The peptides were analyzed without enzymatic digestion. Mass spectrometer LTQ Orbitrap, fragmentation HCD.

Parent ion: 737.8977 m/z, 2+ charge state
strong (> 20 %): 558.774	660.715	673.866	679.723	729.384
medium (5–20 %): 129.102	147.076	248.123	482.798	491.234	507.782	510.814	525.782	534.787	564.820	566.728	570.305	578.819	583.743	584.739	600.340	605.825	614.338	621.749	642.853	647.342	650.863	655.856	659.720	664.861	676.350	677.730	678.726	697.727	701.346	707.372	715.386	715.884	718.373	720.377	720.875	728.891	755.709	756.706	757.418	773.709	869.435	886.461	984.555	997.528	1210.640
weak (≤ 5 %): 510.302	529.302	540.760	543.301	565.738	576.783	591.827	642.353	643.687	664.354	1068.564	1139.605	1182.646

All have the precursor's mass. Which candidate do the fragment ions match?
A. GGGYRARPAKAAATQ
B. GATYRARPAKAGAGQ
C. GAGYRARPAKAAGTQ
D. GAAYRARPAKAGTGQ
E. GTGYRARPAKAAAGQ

GGGYRARPAKAAATQ, choice A.

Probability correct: 99%
Peak identities: y_1 147.076; y_2 248.123; b_5 491.234; b_10^2 507.782; int(PAKAAA) 510.302; b_11-17^2 534.787; b_11^2 543.301; b_12-17^2 570.305; b_12^2 578.819; b_13-17^2 605.825; b_13^2 614.338; y_7-18 642.353; b_14-18^2 655.856; b_14^2 664.861; b_7-17 701.346; b_7 718.373; precursor-18^2 728.891; precursor-17^2 729.384; y_8 757.418; b_9-17 869.435; b_9 886.461; y_10 984.555; b_10-17 997.528; b_11-17 1068.564; b_12-17 1139.605; b_13-17 1210.640